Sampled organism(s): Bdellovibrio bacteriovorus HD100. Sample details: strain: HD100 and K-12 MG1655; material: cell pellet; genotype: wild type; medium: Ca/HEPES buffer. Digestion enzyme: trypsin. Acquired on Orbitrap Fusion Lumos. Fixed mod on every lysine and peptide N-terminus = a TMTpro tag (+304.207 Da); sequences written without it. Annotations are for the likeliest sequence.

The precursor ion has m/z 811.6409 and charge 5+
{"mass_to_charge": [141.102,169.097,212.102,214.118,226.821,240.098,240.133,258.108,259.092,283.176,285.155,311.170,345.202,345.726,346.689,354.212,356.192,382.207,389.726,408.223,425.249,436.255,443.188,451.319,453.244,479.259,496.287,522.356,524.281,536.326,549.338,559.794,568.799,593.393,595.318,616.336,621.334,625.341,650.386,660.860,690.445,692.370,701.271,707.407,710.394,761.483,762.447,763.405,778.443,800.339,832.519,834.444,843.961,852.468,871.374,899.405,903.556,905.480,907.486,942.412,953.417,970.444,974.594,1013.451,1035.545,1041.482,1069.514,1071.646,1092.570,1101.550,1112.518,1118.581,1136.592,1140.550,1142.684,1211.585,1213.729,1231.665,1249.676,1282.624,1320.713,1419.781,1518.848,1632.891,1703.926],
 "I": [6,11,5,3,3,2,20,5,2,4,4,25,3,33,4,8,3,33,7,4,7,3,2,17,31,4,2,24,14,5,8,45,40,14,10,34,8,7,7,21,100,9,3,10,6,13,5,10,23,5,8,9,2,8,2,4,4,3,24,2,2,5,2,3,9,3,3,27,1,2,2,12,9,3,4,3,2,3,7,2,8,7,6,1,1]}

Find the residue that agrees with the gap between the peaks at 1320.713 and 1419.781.
The gap equals 99.068 and corresponds to valine (V), which has a residue mass of 99.068.

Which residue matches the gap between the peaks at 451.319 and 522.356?
Observed difference: 71.037. Matching residue: alanine (A). Residue mass: 71.037.

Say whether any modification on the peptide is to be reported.
No, none.

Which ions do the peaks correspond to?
{"451.319": "y_1 +K", "522.356": "y_2 +A", "593.393": "y_3 +A", "690.445": "y_4 +P", "345.726": "y_4(2+)", "761.483": "y_5 +A", "832.519": "y_6 +A", "903.556": "y_7 +A", "974.594": "y_8 +A", "1071.646": "y_9 +P", "536.326": "y_9(2+)", "1142.684": "y_10 +A", "1213.729": "y_11 +A", "762.447": "y_15(2+)", "436.255": "b_1 +M", "549.338": "b_2 +I", "650.386": "b_3 +T", "707.407": "b_4 +G", "778.443": "b_5 +A", "907.486": "b_6 +E", "1035.545": "b_7 +Q", "1136.592": "b_8 +T", "1249.676": "b_9 +I", "1320.713": "b_10 +A", "1419.781": "b_11 +V", "1518.848": "b_12 +V", "1632.891": "b_13 +N", "1703.926": "b_14 +A", "1118.581": "b_8-18", "1231.665": "b_9-18", "141.102": "int. AP-28", "169.097": "int. AP", "214.118": "int. VN", "240.098": "int. EQ-18", "240.133": "int. AAP", "258.108": "int. EQ", "259.092": "int. EE", "285.155": "int. VNA", "311.170": "int. AAAP", "382.207": "int. PAAAA", "443.188": "int. NAQE", "453.244": "int. PAAAAA", "479.259": "int. PAAAAP"}

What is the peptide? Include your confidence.
MITGAEQTIAVVNAQEEEVAAAPAAAAAPAAAAPAAK
Confidence in the match: high, 99%

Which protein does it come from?
Large ribosomal subunit protein bL25 (rplY, Q6MJR4), residues 170 to 206.

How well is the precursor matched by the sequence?
With a calculated m/z of 811.6413, the error comes to -0.5 ppm.

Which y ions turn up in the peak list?
y1, y2, y3, y4, y5, y6, y7, y8, y9, y10, y11 and y15.